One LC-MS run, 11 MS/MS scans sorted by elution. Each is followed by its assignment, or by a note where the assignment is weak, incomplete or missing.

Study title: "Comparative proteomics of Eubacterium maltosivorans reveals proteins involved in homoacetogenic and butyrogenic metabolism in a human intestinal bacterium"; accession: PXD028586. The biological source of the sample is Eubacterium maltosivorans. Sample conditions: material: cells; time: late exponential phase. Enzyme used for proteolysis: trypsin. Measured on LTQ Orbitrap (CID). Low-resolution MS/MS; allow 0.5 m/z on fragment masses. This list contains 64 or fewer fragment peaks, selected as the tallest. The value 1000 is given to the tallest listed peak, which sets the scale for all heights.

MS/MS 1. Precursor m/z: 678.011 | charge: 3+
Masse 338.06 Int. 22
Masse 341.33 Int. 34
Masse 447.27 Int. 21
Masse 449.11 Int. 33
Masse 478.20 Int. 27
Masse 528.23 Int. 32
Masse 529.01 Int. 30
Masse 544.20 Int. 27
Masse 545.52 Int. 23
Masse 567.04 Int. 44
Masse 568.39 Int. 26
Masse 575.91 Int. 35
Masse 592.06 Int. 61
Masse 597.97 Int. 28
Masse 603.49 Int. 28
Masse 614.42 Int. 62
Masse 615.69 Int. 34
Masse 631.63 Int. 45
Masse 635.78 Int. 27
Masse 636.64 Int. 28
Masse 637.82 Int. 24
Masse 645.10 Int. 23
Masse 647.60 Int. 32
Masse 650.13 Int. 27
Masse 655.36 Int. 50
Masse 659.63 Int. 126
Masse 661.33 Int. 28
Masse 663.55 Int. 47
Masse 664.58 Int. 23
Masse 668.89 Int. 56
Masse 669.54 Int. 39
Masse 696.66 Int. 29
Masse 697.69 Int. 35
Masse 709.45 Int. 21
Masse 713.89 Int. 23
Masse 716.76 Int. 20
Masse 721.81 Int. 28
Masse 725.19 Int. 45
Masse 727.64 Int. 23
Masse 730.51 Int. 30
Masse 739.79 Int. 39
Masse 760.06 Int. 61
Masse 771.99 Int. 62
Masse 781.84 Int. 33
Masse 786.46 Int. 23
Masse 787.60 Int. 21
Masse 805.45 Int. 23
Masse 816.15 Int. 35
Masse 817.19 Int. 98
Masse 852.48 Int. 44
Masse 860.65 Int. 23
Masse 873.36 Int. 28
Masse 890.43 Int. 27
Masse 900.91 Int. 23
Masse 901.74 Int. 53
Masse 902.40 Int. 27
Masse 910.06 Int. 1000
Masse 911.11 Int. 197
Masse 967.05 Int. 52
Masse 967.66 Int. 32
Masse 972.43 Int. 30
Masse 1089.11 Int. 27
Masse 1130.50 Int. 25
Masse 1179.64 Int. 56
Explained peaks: 603.49 -> y5; 817.19 -> y15(2+); 852.48 -> y16(2+) +A; 910.06 -> y17(2+) +D
Leading candidate: VIDANGEMLGVMPTKEAQK via the M+1 peak
How sure: 30%
Could also be: none

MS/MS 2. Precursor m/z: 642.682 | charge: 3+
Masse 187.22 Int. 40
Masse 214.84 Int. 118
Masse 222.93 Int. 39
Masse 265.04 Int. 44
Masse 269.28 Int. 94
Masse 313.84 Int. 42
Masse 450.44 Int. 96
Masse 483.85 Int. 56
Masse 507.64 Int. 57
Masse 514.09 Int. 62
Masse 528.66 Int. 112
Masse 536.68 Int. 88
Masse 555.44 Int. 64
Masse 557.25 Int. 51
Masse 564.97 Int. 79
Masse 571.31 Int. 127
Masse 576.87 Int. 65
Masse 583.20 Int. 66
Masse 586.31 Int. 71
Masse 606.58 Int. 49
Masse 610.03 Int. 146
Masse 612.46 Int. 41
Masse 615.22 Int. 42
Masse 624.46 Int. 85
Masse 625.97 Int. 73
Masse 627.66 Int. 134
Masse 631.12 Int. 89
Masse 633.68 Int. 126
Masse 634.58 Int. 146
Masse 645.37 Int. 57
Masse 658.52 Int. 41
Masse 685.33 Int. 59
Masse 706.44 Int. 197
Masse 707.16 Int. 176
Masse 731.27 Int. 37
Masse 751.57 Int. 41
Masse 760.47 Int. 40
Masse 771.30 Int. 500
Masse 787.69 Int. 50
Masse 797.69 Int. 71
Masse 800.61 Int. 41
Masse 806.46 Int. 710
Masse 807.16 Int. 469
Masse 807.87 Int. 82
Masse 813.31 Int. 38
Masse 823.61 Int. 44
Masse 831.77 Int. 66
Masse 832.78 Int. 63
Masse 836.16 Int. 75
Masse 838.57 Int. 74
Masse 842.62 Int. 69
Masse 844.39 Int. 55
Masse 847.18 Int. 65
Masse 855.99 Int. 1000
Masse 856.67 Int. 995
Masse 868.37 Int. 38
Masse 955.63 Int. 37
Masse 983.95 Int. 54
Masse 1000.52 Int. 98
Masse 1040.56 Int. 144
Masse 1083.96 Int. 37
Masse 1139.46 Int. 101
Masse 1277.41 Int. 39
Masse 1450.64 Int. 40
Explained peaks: 706.44 -> y13(2+); 771.30 -> y14(2+) +E; 806.46 -> y15(2+) +A; 855.99 -> y16(2+) +V; 214.84 -> b2 +TL; 514.09 -> b5 +VAE; 571.31 -> b6 +G; 633.68 -> y11-NH3(2+) or y11-H2O(2+)
Leading candidate: TLVAEGATLNLPKEPESR via the M+1 peak
How sure: 99%
Could also be: none
PTMs: none
Formula: C83H141N23O29
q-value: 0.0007

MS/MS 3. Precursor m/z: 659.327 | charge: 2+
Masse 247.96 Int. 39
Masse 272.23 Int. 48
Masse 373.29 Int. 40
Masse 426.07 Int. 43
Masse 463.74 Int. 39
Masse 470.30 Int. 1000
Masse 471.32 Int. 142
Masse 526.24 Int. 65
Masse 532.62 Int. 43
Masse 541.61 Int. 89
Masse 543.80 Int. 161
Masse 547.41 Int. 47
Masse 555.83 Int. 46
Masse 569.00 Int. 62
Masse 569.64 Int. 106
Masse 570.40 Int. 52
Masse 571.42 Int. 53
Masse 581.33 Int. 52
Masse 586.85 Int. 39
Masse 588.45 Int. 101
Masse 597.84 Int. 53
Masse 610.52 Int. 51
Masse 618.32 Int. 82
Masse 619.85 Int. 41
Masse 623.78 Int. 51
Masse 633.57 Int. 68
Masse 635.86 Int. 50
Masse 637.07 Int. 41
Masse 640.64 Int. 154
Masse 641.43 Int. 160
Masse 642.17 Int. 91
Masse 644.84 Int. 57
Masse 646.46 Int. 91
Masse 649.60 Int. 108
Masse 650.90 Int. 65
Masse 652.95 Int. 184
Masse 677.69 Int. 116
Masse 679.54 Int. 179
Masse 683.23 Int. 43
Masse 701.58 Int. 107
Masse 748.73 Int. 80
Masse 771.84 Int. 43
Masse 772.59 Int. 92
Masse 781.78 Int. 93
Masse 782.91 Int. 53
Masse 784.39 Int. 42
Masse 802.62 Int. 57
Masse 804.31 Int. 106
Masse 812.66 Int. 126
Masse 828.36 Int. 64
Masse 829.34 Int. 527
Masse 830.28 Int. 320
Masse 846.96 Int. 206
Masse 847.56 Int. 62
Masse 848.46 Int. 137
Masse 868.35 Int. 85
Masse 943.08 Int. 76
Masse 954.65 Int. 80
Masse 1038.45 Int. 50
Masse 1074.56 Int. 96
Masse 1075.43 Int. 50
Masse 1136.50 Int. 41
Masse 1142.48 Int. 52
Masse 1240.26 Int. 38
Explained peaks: 272.23 -> y2 +PR; 373.29 -> y3 +T; 470.30 -> y4 +P; 812.66 -> y7 +ENV; 1074.56 -> y9 +DF; 847.56 -> b7; 1142.48 -> b10 +PTP; 829.34 -> b7-H2O; 471.32 -> y4 M+1; 830.28 -> b7-H2O M+1; 1075.43 -> y9 M+1
Leading candidate: EIDFENVPTPR via the M+1 peak
How sure: 99%
Could also be: none
PTMs: none
Formula: C58H89N15O20
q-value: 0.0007

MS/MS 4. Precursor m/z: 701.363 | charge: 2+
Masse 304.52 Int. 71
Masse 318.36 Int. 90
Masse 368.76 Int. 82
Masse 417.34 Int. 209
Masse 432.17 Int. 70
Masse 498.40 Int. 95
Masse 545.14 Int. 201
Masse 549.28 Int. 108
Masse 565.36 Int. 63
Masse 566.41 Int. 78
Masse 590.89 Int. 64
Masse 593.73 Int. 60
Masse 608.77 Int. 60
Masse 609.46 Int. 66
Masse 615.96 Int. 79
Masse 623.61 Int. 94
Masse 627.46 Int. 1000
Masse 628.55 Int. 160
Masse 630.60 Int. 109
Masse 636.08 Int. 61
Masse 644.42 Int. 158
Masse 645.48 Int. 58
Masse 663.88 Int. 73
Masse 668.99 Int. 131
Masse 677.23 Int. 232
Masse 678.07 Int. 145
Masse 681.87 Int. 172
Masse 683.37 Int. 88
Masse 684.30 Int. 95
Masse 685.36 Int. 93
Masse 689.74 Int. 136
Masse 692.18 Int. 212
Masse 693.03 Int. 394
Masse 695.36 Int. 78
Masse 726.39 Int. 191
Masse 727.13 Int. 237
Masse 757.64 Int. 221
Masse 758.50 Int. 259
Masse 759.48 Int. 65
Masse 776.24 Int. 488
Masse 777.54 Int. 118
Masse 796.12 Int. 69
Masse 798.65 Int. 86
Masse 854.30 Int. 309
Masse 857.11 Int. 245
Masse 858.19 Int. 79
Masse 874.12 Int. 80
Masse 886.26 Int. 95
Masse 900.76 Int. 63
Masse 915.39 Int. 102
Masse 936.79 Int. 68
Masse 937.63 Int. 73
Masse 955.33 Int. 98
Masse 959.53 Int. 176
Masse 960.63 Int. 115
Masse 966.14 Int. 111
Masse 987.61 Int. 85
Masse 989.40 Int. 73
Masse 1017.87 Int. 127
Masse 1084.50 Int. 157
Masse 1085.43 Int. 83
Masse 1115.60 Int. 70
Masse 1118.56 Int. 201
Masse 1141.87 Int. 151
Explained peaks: 318.36 -> y3 +GNK; 417.34 -> y4 +V; 545.14 -> y5 +Q; 644.42 -> y6 +V; 757.64 -> y7 +L; 987.61 -> y9 +TE; 758.50 -> b7; 1084.50 -> b10 +VQV; 498.40 -> b5-H2O; 627.46 -> b6-H2O or y6-NH3; 759.48 -> b7 M+1; 1085.43 -> b10 M+1
Leading candidate: N(deam)GIETELVQVGNK
How sure: 95%
Could also be: none
PTMs: deamidation on N1
Formula: C59H100N16O23
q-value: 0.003

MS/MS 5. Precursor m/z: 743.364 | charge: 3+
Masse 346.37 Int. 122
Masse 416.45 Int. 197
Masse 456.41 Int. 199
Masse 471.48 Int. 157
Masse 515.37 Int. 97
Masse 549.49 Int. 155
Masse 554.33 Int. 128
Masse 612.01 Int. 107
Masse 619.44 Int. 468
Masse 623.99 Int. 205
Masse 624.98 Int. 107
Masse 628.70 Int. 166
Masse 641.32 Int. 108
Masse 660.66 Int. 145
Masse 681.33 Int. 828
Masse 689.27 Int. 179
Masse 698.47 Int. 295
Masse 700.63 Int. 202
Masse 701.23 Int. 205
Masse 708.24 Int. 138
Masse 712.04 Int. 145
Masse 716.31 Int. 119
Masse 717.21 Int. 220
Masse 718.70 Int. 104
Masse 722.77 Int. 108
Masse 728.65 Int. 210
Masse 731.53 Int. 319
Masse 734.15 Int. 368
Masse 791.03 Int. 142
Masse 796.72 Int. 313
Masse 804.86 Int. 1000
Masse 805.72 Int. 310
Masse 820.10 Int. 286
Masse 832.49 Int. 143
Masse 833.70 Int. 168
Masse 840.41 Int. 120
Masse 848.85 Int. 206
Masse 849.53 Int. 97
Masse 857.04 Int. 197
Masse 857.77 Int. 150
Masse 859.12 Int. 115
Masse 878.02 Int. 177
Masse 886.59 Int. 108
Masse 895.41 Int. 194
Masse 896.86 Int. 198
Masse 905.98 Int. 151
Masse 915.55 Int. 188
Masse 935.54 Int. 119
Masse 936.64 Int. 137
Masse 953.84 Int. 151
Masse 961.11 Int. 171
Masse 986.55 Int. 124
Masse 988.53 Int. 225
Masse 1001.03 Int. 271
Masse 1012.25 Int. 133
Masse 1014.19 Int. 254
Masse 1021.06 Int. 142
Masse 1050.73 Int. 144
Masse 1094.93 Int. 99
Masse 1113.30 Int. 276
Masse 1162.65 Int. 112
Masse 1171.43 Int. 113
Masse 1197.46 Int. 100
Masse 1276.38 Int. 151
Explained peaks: 456.41 -> y4; 619.44 -> y5 +Y; 832.49 -> y7 +NV; 857.04 -> y15(2+); 1021.06 -> y18(2+) +PGC(pam); 681.33 -> y18(3+); 515.37 -> b5; 641.32 -> b12(2+); 698.47 -> b13(2+) +N; 804.86 -> b15(2+) +NV; 886.59 -> b16(2+) +Y
Leading candidate: DAPGC(pam)VLRDDPANNVYPLAR via the M+1 peak
How sure: 85%
Could also be: none
PTMs: propionamide on C5
Formula: C95H151N29O31S
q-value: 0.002

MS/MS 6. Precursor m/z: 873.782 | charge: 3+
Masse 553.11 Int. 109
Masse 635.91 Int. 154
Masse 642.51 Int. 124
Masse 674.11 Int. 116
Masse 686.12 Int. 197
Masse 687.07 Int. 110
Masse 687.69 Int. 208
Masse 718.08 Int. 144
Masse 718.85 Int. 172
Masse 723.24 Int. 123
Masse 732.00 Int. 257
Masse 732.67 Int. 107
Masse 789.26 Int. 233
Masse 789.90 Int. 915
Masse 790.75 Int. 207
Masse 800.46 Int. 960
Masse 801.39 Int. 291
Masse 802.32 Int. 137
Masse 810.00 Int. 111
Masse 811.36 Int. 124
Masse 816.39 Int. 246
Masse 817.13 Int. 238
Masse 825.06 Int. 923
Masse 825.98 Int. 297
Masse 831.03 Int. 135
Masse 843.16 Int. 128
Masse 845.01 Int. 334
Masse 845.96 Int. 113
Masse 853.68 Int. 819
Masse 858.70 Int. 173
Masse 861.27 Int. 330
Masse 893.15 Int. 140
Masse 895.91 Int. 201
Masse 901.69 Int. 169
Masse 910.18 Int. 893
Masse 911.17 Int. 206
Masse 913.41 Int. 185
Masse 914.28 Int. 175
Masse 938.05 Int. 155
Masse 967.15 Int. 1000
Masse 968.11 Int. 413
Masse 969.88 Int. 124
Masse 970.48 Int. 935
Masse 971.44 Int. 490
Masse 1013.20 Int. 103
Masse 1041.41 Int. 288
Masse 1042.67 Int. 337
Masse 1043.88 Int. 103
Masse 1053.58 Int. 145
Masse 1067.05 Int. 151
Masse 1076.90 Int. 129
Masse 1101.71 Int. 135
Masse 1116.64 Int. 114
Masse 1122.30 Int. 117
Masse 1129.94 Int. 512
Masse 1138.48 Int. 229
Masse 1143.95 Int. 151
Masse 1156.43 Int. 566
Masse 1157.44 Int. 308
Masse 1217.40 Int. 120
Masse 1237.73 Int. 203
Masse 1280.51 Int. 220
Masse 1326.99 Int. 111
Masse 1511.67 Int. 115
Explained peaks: 686.12 -> y6; 800.46 -> y7 +N; 913.41 -> y8 +I; 970.48 -> y9 +G; 1041.41 -> y10 +A; 1156.43 -> y11 +D; 810.00 -> y15(2+); 1217.40 -> y22(2+); 732.67 -> b13(2+); 789.90 -> b14(2+) +D; 853.68 -> b16(2+) +AG; 910.18 -> b17(2+) +I; 967.15 -> b18(2+) +N; 1129.94 -> b21(2+) +PDI; 1138.48 -> y11-H2O; 816.39 -> b15-H2O(2+); 845.01 -> b16-H2O(2+); 825.06 -> b23(3+) or b15(2+); 687.07 -> y6 M+1; 801.39 -> y7 M+1; 971.44 -> y9 M+1; 1157.44 -> y11 M+1
Leading candidate: KGDKIVNMN(deam)YEAVDAGINPDILTK
How sure: 35%
Could also be: KGDKIVN(deam)MNYEAVDAGINPDILTK (prob. 30%); KGDKIVNMNYEAVDAGINPDILTK via the M+1 peak (prob. 10%)

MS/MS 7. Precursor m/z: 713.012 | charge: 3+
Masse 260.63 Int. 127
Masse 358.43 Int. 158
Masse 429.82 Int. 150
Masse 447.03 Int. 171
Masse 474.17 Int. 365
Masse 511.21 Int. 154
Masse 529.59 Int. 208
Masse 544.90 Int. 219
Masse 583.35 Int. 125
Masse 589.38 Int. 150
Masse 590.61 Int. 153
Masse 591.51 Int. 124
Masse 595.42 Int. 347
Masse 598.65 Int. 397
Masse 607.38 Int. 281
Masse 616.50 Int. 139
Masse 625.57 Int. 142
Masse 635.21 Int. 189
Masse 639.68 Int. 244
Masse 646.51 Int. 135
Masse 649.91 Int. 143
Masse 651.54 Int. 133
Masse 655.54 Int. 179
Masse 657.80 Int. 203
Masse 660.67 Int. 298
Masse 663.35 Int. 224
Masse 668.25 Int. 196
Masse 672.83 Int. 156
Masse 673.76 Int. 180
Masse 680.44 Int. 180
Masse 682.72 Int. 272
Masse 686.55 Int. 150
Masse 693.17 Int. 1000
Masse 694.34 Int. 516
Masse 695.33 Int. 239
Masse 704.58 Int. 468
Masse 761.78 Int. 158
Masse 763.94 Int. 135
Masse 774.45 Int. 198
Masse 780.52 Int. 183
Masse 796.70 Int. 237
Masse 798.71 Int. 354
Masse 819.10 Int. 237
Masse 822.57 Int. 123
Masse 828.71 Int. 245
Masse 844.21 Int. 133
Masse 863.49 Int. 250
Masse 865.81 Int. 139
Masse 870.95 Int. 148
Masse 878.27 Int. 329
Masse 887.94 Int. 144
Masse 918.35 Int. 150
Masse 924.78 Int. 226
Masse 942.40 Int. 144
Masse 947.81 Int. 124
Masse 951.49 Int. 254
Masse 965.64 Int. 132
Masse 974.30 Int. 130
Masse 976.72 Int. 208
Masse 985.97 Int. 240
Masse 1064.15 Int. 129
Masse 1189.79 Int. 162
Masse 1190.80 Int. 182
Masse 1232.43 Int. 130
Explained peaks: no assignments
Leading candidate: unassigned

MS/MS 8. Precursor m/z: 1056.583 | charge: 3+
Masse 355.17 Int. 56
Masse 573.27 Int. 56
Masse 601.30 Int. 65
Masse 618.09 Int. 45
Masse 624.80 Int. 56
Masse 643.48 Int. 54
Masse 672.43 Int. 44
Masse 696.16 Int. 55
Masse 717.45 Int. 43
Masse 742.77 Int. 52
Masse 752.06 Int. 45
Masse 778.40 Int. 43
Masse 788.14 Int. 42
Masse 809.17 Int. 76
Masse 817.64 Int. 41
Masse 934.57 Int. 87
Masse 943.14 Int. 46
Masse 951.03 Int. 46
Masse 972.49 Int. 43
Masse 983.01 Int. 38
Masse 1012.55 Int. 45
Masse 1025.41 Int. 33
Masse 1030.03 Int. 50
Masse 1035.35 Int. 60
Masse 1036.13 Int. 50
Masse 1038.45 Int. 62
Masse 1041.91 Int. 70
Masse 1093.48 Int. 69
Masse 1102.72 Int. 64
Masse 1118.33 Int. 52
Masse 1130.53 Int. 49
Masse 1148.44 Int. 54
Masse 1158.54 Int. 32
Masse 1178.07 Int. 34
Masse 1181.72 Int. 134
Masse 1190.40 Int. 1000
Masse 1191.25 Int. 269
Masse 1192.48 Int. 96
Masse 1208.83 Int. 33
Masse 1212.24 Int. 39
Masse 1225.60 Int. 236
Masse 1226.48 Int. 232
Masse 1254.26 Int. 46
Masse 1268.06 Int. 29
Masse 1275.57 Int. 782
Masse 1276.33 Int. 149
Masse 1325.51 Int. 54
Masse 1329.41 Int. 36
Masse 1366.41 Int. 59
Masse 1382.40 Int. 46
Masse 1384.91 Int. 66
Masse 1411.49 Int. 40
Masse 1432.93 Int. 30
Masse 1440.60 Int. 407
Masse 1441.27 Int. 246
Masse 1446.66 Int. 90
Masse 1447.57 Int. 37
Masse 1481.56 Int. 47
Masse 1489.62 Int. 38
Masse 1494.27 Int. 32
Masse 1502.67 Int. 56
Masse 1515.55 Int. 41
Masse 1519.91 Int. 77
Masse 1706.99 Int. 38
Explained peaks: 1190.40 -> y22(2+); 1225.60 -> y23(2+) +A; 1275.57 -> y24(2+) +V; 1446.66 -> y27(2+) +ENV; 1519.91 -> y28(2+) +F; 717.45 -> b6; 1254.26 -> b24(2+); 1440.60 -> b27(2+) or y12
Leading candidate: KFENVVAPGGAMIINANLISLKPERTDIR via the M+1 peak
How sure: 20%
Could also be: KFENVVAPGGAMIINAN(deam)LISLKPERTDIR (prob. 15%)
The extra dalton could be deamidation or an isotope peak.

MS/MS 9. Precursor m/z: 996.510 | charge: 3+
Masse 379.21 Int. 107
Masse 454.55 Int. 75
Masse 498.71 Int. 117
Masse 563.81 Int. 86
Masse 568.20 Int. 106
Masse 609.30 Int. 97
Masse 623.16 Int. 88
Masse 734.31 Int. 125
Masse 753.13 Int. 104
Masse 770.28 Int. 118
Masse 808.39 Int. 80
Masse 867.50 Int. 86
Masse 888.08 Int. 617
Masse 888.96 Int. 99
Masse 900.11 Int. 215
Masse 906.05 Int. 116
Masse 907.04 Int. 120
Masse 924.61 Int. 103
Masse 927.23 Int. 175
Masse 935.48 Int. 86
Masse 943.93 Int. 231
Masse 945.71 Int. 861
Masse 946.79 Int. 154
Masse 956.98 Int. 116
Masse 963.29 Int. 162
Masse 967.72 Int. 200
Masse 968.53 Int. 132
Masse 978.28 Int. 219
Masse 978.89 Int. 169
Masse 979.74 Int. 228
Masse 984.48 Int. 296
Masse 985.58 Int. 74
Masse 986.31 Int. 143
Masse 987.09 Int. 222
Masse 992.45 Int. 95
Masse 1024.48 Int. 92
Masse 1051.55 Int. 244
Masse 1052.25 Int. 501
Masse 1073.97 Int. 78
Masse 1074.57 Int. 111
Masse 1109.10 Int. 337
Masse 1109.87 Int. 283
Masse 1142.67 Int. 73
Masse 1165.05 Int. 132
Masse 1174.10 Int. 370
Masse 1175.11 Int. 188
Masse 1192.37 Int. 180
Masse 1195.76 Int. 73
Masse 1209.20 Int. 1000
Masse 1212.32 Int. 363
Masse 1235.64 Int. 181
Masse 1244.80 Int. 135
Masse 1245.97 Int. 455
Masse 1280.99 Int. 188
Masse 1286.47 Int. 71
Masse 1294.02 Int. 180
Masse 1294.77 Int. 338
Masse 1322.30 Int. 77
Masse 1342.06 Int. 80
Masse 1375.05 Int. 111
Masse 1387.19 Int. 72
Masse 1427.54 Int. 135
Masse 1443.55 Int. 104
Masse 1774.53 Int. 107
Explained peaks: 978.28 -> y8; 888.08 -> y16(2+); 945.71 -> y17(2+) +D; 1051.55 -> y19(2+) +VI; 1109.10 -> y20(2+) +D; 1209.20 -> y22(2+) +AE; 1244.80 -> y23(2+) +A; 1294.02 -> y24(2+) +V; 906.05 -> y25(3+) +Q; 1387.19 -> y26(2+) +G; 984.48 -> b10; 1212.32 -> b12 +ID; 1235.64 -> y23-H2O(2+); 623.16 -> b7-H2O; 770.28 -> b8 or b15(2+); 985.58 -> b10 M+1
Leading candidate: ITGQVAAEDVIDPETGEVLAEEGQIFKK via the M+1 peak
How sure: 80%
Could also be: ITGQVAAEDVIDPETGEVLAEEGQ(deam)IFKK (prob. 5%)
The extra dalton could be deamidation or an isotope peak.

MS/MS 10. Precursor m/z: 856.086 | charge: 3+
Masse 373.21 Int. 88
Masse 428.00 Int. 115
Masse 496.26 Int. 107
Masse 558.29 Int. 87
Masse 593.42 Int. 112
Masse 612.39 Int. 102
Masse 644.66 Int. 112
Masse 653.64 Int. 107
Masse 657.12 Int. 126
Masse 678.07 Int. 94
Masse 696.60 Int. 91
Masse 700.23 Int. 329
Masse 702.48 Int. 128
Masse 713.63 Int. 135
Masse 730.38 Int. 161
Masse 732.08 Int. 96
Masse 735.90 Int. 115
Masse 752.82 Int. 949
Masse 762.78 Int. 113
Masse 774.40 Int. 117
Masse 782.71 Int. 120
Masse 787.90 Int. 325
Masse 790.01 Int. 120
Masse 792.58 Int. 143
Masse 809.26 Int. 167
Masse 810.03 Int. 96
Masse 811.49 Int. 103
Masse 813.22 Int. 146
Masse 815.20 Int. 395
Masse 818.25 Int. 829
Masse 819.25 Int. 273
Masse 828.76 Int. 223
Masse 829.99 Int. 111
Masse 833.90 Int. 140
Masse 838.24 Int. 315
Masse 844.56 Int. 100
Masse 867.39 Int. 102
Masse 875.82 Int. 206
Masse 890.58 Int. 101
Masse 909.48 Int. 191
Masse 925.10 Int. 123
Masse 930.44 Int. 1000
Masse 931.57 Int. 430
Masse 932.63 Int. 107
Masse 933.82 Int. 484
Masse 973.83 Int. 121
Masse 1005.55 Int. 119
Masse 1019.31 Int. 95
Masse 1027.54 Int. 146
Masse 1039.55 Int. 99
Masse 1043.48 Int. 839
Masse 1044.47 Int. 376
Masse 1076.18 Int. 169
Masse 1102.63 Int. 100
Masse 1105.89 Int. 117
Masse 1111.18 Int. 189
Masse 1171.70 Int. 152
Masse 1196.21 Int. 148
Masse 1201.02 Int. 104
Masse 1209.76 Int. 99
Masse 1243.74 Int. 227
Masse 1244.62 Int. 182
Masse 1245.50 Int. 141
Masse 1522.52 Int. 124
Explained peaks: 700.23 -> y6; 815.20 -> y7 +D; 930.44 -> y8 +D; 1043.48 -> y9 +L; 1243.74 -> y11 +SL; 678.07 -> b6; 1019.31 -> b9 +NIN; 1076.18 -> b10 +G; 612.39 -> b11(2+) +F; 1522.52 -> b14 +VSL; 818.25 -> b15(2+) +L; 875.82 -> b16(2+) +D; 933.82 -> b17(2+) +D; 1039.55 -> b19(2+) +PD; 1196.21 -> b22(2+) +TVI; 752.82 -> b14-H2O(2+); 809.26 -> b15-H2O(2+); 931.57 -> y8 M+1; 1044.47 -> y9 M+1; 1244.62 -> y11 M+1
Leading candidate: MSKSDENINGFVSLLDDPDTVIR via the M+1 peak
How sure: 98%
Could also be: none
PTMs: none
Formula: C109H177N29O40S
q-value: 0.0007

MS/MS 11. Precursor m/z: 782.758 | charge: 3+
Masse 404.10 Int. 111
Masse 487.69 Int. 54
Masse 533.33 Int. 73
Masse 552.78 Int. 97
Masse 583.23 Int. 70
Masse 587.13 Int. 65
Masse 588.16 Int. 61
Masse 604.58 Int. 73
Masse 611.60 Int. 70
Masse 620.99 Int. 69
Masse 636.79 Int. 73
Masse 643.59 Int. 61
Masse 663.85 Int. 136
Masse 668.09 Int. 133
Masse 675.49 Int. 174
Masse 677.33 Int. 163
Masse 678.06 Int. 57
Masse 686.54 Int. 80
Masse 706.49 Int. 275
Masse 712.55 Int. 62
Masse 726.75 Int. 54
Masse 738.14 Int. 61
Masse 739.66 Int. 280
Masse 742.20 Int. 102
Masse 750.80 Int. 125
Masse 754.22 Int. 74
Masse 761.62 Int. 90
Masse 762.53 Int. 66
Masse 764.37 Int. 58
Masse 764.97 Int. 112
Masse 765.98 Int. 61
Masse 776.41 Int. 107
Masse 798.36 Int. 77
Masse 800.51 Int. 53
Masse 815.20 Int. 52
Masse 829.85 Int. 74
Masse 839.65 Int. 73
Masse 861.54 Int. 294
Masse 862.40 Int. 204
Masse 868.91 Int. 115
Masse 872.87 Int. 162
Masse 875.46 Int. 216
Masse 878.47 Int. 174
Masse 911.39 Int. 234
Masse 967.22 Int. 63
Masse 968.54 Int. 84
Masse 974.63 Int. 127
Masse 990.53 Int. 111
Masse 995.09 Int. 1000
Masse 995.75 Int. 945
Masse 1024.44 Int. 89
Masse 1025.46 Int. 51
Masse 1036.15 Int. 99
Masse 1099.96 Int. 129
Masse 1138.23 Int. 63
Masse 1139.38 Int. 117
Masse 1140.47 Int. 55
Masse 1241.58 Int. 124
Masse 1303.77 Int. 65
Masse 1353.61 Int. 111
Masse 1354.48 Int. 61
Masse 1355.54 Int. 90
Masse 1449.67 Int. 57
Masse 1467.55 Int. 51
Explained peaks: 404.10 -> y3 +EKK; 533.33 -> y4 +E; 604.58 -> y5 +A; 675.49 -> y6 +A; 861.54 -> y8 +GE; 974.63 -> y9 +L; 1303.77 -> y12 +DTL; 829.85 -> y15(2+) +QII; 872.87 -> y16(2+) +S; 995.09 -> y18(2+) +PF; 663.85 -> y18(3+); 706.49 -> y19(3+) +K; 739.66 -> y20(3+) +V; 686.54 -> b12(2+); 1036.15 -> b19(2+); 643.59 -> y12-H2O(2+); 620.99 -> b11-H2O(2+); 1099.96 -> y20-H2O(2+) or b20(2+); 862.40 -> y8 M+1
Leading candidate: EVKPFSQIIDTLLGEAAEEKK via the M+1 peak
How sure: 99%
Could also be: none
PTMs: none
Formula: C105H173N25O35
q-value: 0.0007